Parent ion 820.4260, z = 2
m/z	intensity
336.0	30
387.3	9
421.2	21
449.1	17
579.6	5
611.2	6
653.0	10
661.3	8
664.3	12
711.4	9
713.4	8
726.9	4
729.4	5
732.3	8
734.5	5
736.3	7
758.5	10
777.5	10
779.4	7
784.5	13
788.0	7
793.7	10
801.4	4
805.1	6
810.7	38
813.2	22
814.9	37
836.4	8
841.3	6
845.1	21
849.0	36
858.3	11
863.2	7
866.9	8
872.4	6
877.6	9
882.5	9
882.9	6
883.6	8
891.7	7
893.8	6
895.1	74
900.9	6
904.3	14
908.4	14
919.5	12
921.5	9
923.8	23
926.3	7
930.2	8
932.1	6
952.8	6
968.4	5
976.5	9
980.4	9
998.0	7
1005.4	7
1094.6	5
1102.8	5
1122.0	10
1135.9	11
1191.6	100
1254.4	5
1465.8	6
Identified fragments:
336.0	b(3)
387.3	y(3)
421.2	a(4)
449.1	b(4)
653.0	y(11)^2+
661.3	b(6)
664.3	y(5)
732.3	b(7)
777.5	y(6)
863.2	b(8)
908.4	y(7)
976.5	b(9)
1094.6	y(9)
1191.6	y(10)
1465.8	b(13)
Rank 1: MGFLPDAMINYLVR (confidence 0.99)
Theoretical neutral mass: 1638.8262 Da
Mass error: +6.9 ppm
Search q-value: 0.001
Species: Desulfobacula toluolica
Observed mass: 1638.837 Da
Order taken from the database: M1-F3, N10-Y11, L12-V13

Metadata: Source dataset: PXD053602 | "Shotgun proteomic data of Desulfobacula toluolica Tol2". Sample from Desulfobacula toluolica Tol2. The sample: strain: Tol2; material: cells. Protease: trypsin. For these measurements the instrument was Bruker Daltonics amaZon series. Low-resolution MS/MS; allow 0.5 m/z on fragment masses.